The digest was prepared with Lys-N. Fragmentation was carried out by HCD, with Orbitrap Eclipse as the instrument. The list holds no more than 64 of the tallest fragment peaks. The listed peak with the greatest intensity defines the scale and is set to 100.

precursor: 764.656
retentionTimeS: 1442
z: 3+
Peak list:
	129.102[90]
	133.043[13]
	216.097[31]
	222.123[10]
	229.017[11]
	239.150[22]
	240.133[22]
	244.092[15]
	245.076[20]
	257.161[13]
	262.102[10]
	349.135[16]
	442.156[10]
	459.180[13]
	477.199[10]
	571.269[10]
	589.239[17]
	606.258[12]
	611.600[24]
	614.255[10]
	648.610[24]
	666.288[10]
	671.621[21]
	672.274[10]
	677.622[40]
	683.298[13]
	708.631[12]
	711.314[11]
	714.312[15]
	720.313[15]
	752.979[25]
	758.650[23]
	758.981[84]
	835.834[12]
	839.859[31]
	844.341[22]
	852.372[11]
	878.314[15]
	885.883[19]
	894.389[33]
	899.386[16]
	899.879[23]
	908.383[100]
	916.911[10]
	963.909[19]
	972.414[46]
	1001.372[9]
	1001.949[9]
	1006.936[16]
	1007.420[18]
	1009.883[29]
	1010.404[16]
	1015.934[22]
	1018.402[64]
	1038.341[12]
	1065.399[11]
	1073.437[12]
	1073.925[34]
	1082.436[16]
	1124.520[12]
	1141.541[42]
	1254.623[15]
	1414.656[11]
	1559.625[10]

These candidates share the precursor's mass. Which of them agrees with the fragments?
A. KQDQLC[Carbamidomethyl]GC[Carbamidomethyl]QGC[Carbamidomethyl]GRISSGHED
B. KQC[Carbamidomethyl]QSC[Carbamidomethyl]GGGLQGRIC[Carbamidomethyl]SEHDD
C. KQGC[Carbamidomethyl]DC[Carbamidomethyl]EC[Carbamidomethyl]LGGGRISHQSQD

(C)

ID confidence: 0.99
Fragment ions: {"262.102": "y2", "349.135": "y3", "477.199": "y4", "614.255": "y5", "1141.541": "y11", "571.269": "y11 2+", "1254.623": "y12", "1414.656": "y13", "852.372": "y15 2+", "1018.402": "y18 2+", "1082.436": "y19 2+", "257.161": "b2", "589.239": "b5", "878.314": "b7", "1038.341": "b8", "839.859": "b15 2+", "908.383": "b16 2+", "972.414": "b17 2+", "1015.934": "b18 2+", "244.092": "y2-H2O", "245.076": "y2-NH3", "459.180": "y4-H2O", "1124.520": "y11-NH3", "1009.883": "y18-NH3 2+", "1073.437": "y19-H2O 2+", "1073.925": "y19-NH3 2+", "239.150": "b2-H2O", "240.133": "b2-NH3", "899.386": "b16-H2O 2+", "899.879": "b16-NH3 2+", "963.909": "b17-NH3 2+", "1006.936": "b18-H2O 2+", "1007.420": "b18-NH3 2+", "758.650": "precursor-H2O 3+", "758.981": "precursor-NH3 3+", "216.097": "internal QS", "133.043": "imm C(cam)"}